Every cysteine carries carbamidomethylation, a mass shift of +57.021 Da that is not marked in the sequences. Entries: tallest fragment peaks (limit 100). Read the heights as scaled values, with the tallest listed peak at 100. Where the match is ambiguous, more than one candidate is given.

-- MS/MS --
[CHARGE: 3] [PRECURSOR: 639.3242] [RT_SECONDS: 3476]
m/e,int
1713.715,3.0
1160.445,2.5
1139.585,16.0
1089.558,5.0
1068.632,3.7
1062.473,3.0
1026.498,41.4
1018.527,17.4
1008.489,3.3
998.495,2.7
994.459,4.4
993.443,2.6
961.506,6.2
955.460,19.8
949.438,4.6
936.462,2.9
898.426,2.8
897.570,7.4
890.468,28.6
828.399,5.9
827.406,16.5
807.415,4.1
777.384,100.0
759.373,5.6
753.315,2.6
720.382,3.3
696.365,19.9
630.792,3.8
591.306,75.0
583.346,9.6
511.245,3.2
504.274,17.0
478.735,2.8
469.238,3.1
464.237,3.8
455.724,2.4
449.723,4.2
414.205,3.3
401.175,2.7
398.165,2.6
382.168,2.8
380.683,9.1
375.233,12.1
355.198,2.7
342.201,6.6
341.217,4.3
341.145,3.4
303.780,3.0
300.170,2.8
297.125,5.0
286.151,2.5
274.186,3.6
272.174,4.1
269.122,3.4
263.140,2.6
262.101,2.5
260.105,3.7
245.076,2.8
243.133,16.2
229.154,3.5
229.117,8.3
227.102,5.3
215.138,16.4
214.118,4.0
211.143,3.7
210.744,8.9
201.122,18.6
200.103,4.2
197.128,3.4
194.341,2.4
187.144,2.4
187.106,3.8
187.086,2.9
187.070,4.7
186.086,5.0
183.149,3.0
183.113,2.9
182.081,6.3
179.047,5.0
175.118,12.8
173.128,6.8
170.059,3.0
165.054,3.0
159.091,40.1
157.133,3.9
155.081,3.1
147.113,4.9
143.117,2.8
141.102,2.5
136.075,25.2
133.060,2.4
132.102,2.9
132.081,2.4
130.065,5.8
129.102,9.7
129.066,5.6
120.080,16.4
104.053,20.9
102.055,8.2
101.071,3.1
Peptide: KPENVAGMAGALWSETVR 0.99
Cleavages seen: 13 of 17
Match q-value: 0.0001
Protein match: beta-N-acetylhexosaminidase (LOC116300351, A0A6P8IF06)
Protein positions: 713-730
Observed mass: 1914.951 Da
Stretches of unproven order: K1-E3, V5-G7
Ion assignments:
| m/z | ion |
|---|---|
| 175.118 | y1 |
| 274.186 | y2 |
| 375.233 | y3 |
| 504.274 | y4 |
| 591.306 | y5 |
| 777.384 | y6 |
| 890.468 | y7 |
| 961.506 | y8 |
| 1018.527 | y9 |
| 1089.558 | y10 |
| 355.198 | b3 |
| 469.238 | b4 |
| 696.365 | b7 |
| 827.406 | b8 |
| 414.205 | b8 2+ |
| 449.723 | b9 2+ |
| 955.460 | b10 |
| 1026.498 | b11 |
| 1139.585 | b12 |
| 759.373 | y6-H2O |
| 380.683 | y6-NH3 2+ |
| 1008.489 | b11-H2O |
| 101.071 | internal AG-CO |
| 129.066 | internal AG |
| 173.128 | internal TV-CO |
| 183.113 | internal TV-H2O |
| 200.103 | internal AGA |
| 201.122 | internal TV |
| 214.118 | internal NV |
| 227.102 | internal PE |
| 260.105 | internal AGM |
| 272.174 | internal LW-CO |
| 300.170 | internal LW |
| 341.145 | internal PEN |
| 511.245 | internal PENVA |
| 102.055 | imm E |
| 104.053 | imm M |
| 159.091 | imm W |

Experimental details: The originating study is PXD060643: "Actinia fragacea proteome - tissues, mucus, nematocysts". Organism: Actinia fragacea. Sample conditions: extract: SDT buffer protein extract, trypsin digest. Protein cleavage by trypsin. Note that the data were acquired on Q Exactive HF with HCD fragmentation.